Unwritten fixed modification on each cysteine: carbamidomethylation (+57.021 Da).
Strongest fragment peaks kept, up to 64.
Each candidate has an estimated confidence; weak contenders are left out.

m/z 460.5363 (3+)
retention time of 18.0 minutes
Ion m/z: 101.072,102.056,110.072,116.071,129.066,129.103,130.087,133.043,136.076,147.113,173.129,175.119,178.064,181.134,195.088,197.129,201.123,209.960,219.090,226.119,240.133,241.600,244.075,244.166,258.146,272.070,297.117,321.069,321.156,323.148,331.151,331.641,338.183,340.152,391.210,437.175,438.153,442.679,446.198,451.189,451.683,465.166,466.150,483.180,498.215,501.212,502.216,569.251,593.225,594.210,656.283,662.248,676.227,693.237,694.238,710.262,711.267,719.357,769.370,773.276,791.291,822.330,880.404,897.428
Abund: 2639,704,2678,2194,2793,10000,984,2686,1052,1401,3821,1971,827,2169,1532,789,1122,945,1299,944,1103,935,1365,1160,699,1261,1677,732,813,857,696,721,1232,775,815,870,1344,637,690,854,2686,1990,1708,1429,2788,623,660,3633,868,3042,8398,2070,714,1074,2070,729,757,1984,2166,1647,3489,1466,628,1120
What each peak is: 101.072 (a1+) | 110.072 (imm H) | 133.043 (imm C(cam)) | 136.076 (imm Y) | 175.119 (y1+) | 272.070 (b2-NH3+) | 297.117 (b5-H2O++) | 321.156 (y2-NH3+) | 323.148 (GHQ internal) | 338.183 (y2+) | 465.166 (b4-H2O+) | 466.150 (b4-NH3+) | 483.180 (b4+) | 498.215 (y3+) | 569.251 (y4+) | 593.225 (b5-H2O+) | 594.210 (b5-NH3+) | 656.283 (y5+) | 769.370 (y6+) | 880.404 (y7-NH3+) | 897.428 (y7+)
Possible sequences: {"QCGHQISACYR": "99%"}
PTMs: only the fixed ones
Calculated mass: 1378.5870 Da
Share of listed intensity explained: 41%
Precursor neutral mass: 1378.587 Da
Order taken from the database: Q1-H4

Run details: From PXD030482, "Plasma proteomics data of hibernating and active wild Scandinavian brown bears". The sample was sourced from Ursus arctos arctos. The sample: material: blood plasma (EDTA); extract: 50K MWCO filter permeate. Digestion enzyme: trypsin. Fragmentation by HCD; spectra measured on Q Exactive HF.